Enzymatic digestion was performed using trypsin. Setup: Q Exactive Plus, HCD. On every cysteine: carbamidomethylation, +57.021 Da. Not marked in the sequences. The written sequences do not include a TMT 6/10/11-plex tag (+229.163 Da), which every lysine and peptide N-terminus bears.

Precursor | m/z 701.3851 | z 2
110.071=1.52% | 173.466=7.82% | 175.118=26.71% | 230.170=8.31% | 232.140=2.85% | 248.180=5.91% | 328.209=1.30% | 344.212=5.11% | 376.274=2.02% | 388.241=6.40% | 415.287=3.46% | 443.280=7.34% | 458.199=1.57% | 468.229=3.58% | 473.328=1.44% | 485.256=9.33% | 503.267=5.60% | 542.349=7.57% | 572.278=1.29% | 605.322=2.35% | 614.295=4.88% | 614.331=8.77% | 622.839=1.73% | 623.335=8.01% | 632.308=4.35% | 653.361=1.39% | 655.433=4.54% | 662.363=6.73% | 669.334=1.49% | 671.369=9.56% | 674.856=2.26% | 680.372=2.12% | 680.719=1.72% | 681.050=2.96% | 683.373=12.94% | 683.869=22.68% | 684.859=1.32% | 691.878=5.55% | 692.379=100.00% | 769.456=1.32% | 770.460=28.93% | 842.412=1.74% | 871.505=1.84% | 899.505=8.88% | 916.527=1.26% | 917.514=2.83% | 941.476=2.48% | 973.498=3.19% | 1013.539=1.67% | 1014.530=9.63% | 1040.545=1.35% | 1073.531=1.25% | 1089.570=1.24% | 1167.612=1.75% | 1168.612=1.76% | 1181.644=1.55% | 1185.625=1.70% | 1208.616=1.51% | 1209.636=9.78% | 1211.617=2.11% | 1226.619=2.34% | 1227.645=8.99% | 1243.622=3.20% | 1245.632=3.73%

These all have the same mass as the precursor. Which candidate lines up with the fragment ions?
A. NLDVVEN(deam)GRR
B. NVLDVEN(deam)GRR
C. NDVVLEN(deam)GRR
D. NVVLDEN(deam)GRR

NVVLDEN(deam)GRR, choice D.

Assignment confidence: firm
Peak labels: y_1 175.118; tag ion 230.170; b_1 344.212; y_3 388.241; a_2 415.287; b_2 443.280; EN(deam)GR internal 458.199; y_4-H2O 485.256; y_4 503.267; b_3 542.349; b_9-H2O²⁺ 605.322; y_5-H2O 614.295; b_9²⁺ 614.331; y_5 632.308; b_4 655.433; precursor-H2O²⁺ 692.379; b_5 770.460; y_7-H2O 842.412; a_6 871.505; b_6 899.505; y_8-H2O 941.476; b_7 1014.530; y_9-H2O 1040.545; b_9-H2O 1209.636; b_9 1227.645